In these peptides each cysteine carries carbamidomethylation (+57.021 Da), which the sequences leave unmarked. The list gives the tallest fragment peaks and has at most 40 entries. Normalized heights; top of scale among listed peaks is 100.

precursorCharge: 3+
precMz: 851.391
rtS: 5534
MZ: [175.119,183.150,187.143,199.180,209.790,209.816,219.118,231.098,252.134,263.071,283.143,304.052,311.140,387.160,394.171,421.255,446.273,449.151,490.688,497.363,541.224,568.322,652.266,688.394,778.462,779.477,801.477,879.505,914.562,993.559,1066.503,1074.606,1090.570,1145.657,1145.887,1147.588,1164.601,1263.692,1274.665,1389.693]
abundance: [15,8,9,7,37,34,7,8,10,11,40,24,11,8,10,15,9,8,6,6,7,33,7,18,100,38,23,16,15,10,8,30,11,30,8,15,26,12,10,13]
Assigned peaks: y1 175.119 | TE internal 231.098 | DM[Oxidation] internal 263.071 | a2 283.143 | b2 311.140 | GNNT internal 387.160 | b3-H2O 394.171 | y3 421.255 | WDM[Oxidation] internal 449.151 | b4 541.224 | y4 568.322 | b5-H2O 652.266 | y6 778.462 | y7 879.505 | y8 993.559 | y9-NH3 1090.570 | y10-NH3 1147.588 | y10 1164.601 | y11 1263.692
Potential peptides: {"FYTEEGNWDM[Oxidation]VGNNTPIFFVR": 0.99}
Mods: oxidation on M10
Molecular formula: C117H162N28O35S
Calculated mass: 2551.1478 Da
Matched intensity: 51%
Protein: Peroxisomal catalase (Q9XZD5)
Position in protein: 125-145
Precursor neutral mass: 2551.151 Da

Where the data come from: Organism(s): Toxoplasma gondii. Enzyme used for proteolysis: trypsin. Source instrument: Q Exactive HF.